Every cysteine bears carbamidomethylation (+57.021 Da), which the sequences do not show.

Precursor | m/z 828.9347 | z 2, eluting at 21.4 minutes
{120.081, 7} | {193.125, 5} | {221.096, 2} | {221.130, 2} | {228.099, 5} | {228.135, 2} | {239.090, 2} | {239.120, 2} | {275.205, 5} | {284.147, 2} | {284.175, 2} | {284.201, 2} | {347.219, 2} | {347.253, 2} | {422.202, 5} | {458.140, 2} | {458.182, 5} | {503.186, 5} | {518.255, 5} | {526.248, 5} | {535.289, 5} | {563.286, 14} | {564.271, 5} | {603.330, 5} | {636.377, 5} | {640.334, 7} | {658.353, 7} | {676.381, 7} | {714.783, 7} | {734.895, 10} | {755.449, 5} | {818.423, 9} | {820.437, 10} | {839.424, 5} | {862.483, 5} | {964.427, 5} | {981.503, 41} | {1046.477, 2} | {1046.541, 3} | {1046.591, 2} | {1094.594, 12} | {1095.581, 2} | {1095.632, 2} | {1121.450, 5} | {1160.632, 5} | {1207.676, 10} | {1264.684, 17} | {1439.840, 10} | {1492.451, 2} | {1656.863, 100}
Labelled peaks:
- y2 +KK, 275.205
- y10, 1094.594
- y11 +L, 1207.676
- y12 +G, 1264.684
- y14 2+ +GF, 734.895
- b6, 563.286
- b3-H2O, 228.099
- a6, 535.289
- parent, 1656.863
- immonium F, 120.081
Candidate sequences:
  STGFGLVYNSVADAKK (very likely)
Modified residues: none
Calculated monoisotopic mass: 1655.8519 Da
Error: +1.8 ppm
Share of listed intensity explained: 47%
Cleavages seen: 5 of 15
Order not fixed by the main ion series: S1-T2, G3-F4, V7-A14

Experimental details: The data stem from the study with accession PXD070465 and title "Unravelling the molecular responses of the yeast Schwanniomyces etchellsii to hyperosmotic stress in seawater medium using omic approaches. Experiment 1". Cells lysed, protein cleaned on 1D SDS-PAGE gel, trypsin digestion; nanoLC C18, 45 min gradient, TripleTOF 6600plus in SWATH mode, spectral library from gel slices. The sample: organism: Schwanniomyces etchellsii; strain: CECT 11406; material: yeast cells. Proteins were digested with trypsin. Acquired on TripleTOF 6600+.